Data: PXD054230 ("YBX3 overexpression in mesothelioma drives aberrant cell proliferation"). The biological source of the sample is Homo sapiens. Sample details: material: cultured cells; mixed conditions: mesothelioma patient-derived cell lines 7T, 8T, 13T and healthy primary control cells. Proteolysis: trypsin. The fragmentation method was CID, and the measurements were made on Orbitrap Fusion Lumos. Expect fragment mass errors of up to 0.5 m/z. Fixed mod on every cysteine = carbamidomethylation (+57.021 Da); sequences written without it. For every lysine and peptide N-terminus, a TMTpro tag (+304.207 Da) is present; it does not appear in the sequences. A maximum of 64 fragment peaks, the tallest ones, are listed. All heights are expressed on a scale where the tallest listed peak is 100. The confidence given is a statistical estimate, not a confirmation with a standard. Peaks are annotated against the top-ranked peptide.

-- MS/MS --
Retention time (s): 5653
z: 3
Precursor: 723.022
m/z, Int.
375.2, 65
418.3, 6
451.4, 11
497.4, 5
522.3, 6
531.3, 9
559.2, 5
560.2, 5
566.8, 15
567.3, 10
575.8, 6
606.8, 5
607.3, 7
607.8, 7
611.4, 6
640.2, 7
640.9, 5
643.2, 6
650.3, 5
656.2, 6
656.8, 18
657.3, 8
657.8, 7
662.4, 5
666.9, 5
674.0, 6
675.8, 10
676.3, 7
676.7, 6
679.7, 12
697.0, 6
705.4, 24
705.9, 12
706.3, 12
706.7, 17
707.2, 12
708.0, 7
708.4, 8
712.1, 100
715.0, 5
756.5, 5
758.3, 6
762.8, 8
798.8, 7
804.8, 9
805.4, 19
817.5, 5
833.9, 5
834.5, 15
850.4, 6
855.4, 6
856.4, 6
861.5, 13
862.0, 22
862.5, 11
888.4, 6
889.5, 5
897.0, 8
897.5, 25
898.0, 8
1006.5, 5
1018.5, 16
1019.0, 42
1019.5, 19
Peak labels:
375.2 → y3 +NEI
817.5 → y7
418.3 → b1 +I
675.8 → b11++
804.8 → b13++ +EE
861.5 → b14++ +L
897.0 → b15++ +A
1018.5 → b17++ +NE
566.8 → b9-H2O++
Possible peptides: {"ITVN(+0.98)GDSSAEAEELANEI": 0.80}